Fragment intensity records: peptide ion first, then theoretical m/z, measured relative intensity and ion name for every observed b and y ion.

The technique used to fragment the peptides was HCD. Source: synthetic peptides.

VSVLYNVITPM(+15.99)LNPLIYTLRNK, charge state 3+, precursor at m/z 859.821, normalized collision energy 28
<peaks>
147.113[6] [y1]
187.108[10] [b2]
261.156[10] [y2]
286.176[16] [b3]
399.260[16] [b4]
676.366[10] [b6]
775.435[10] [b7]
794.452[14] [y6]
794.948[100] [y13^2]
845.471[84] [y14^2]
902.013[71] [y15^2]
951.548[30] [y16^2]
1008.569[58] [y17^2]
1090.101[42] [y18^2]
1117.673[25] [y9]
1588.888[12] [y13]
</peaks>

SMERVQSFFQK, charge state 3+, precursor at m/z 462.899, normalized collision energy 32
<peaks>
147.113[21] [y1]
219.080[11] [b2]
252.615[3] [b4^2]
275.171[14] [y2]
285.158[1] [y4^2]
366.179[1] [b6^2]
422.240[18] [y3]
504.223[10] [b4]
520.288[15] [y8^2]
569.308[7] [y4]
584.809[100] [y9^2]
603.292[7] [b5]
650.329[26] [y10^2]
656.340[19] [y5]
731.350[6] [b6]
784.399[3] [y6]
818.383[1] [b7]
883.467[3] [y7]
965.451[2] [b8]
</peaks>

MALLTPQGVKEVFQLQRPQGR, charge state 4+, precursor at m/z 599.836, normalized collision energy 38
<peaks>
175.119[61] [y1]
203.085[82] [b2]
232.140[6] [y2]
360.199[16] [y3]
457.252[48] [y4]
565.315[17] [y9^2]
614.849[38] [y10^2]
623.015[41] [y16^3]
656.697[8] [y17^3]
679.370[37] [y11^2]
743.418[67] [y12^2]
792.952[18] [y13^2]
821.463[100] [y14^2]
885.492[33] [y15^2]
934.018[61] [y16^2]
</peaks>

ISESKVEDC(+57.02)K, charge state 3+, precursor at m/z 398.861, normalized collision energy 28
<peaks>
147.113[6] [y1]
201.123[6] [b2]
307.143[38] [y2]
389.692[5] [y6^2]
422.170[4] [y3]
433.208[19] [y7^2]
497.729[10] [y8^2]
541.245[100] [y9^2]
551.213[12] [y4]
650.281[16] [y5]
778.376[5] [y6]
865.408[11] [y7]
</peaks>

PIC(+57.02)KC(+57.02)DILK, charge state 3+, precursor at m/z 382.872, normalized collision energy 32
<peaks>
147.113[100] [y1]
211.144[28] [b2]
260.197[54] [y2]
330.154[8] [b5^2]
371.175[21] [b3]
373.281[17] [y3]
387.667[44] [b6^2]
444.209[12] [b7^2]
468.736[63] [y7^2]
488.308[16] [y4]
499.270[5] [b4]
525.278[16] [y8^2]
648.339[39] [y5]
659.300[5] [b5]
774.327[26] [b6]
776.433[32] [y6]
887.411[11] [b7]
936.464[21] [y7]
</peaks>